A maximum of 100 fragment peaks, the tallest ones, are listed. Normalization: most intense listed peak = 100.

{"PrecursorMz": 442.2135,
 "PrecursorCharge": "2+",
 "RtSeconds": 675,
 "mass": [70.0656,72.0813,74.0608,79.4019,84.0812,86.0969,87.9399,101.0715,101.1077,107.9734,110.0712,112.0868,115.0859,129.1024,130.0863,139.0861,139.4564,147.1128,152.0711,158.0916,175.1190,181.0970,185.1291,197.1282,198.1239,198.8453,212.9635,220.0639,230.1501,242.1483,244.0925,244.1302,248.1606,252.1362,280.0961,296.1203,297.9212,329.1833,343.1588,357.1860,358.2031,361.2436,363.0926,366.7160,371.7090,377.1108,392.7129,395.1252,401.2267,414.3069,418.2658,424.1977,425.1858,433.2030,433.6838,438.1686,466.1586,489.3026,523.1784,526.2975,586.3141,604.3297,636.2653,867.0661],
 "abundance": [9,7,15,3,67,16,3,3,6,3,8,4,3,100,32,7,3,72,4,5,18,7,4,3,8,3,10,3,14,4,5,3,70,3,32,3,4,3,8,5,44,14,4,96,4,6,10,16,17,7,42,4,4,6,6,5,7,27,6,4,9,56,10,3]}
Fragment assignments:
147.1128,y(1)
248.1606,y(2)
361.2436,y(3)
418.2658,y(4)
489.3026,y(5)
604.3297,y(6)
366.7160,y(7)^2
280.0961,b(2)
395.1252,b(3)
466.1586,b(4)
523.1784,b(5)
636.2653,b(6)
129.1024,y(1)-H2O
130.0863,y(1)-NH3
230.1501,y(2)-H2O
586.3141,y(6)-H2O
358.2031,y(7)-NH3^2
377.1108,b(3)-H2O
438.1686,a(4)
433.2030,precursor-H2O^2
242.1483,int. AGL
244.0925,int. DAG
244.1302,int. KD
74.0608,immonium T
84.0812,immonium K-NH3
86.0969,immonium L/I
101.1077,immonium K
First choice: C[Trioxidation]KDAGLTK
Reliability: probable
Theoretical neutral mass: 882.4117 Da
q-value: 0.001
Measured neutral mass: 882.412 Da
Order taken from the database: none

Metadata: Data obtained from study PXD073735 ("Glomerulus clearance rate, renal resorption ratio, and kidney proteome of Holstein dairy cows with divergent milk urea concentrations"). The biological source of the sample is Bos taurus. The sample: strain: German Holstein; material: kidney cortex and medulla; medium: total mixed ration, 15% crude protein. Protein digestion was performed with trypsin. The experiment used Q Exactive HF as its mass spectrometer.